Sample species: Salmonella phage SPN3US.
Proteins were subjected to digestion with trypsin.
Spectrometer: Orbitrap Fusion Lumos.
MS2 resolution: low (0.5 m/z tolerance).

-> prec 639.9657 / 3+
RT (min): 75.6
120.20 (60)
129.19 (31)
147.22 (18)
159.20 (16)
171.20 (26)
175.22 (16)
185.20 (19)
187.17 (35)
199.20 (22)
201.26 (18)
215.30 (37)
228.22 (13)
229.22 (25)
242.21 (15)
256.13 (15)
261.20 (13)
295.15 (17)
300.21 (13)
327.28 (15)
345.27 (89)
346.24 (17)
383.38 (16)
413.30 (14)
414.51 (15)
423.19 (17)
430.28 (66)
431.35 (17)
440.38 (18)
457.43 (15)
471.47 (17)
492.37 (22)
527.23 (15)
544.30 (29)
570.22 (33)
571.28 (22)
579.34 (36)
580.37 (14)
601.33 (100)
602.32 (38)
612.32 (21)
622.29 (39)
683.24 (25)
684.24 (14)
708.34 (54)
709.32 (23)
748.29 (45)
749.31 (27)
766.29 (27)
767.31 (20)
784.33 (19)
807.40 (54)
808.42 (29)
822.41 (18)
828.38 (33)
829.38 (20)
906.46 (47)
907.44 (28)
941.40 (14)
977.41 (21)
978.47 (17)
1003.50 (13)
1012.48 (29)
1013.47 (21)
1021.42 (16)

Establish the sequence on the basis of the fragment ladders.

With m/z 639.9657 and charge 3+, the precursor has a neutral mass of 1916.875 Da.

We read the y series from the C-terminus, starting from water plus a proton (19.018):
y1 175.22: +156.20 = R
y? 430.28: +255.06 = possibly R + V (order not shown)
y? 544.30: +114.02 = N
y? 601.33: +57.03 = G
y? 748.29: +146.96 = F
y? 906.46: +158.17 = possibly A + S, or G + T (order not shown)
y? 1021.42: +114.96 = D
Last y ion to whole peptide (MH+): 896.46 = residues left unassigned

The b-ion series, read from the N-terminus, with a start of 1.007 (one proton):
b2 295.15: +294.14 = possibly F + F, or F + M(+15.99), or M + Y, or M(+15.99) + M(+15.99) (order not shown)
b3 423.19: +128.04 = K/Q
b4 570.22: +147.03 = F
b5 683.24: +113.02 = L/I
b6 784.33: +101.09 = T
b8 1012.48: +228.15 = possibly D + L/I, or E + V, or M + P, or N + N (order not shown)

The complement of y 1021.42 lies 113.14 from b 784.33: L/I

So far the sequence reads <gap 294.14>(K/Q)FLTLD<gap 158.17>FGN<gap 255.06>R, with masses in place of the unread parts. Any L could be I.

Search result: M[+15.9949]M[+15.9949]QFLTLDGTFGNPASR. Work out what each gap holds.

294.14: M[+15.9949]M[+15.9949], 294.071 by calculation
158.17: GT, 158.069 by calculation
255.06: PAS, 255.122 by calculation
The peptide's calculated mass is 1916.876 Da.

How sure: secure
Annotation:
- 120.20: F immonium
- 175.22: y1
- 295.15: b2
- 423.19: b3
- 430.28: y4
- 431.35: y4 M+1
- 527.23: y5-NH3
- 544.30: y5
- 570.22: b4
- 601.33: y6
- 602.32: y6 M+1
- 683.24: b5
- 684.24: b5 M+1
- 748.29: y7
- 749.31: y7 M+1
- 766.29: b6-H2O
- 784.33: b6
- 906.46: y9
- 907.44: y9 M+1
- 1003.50: y10-H2O
- 1012.48: b8
- 1013.47: b8 M+1
- 1021.42: y10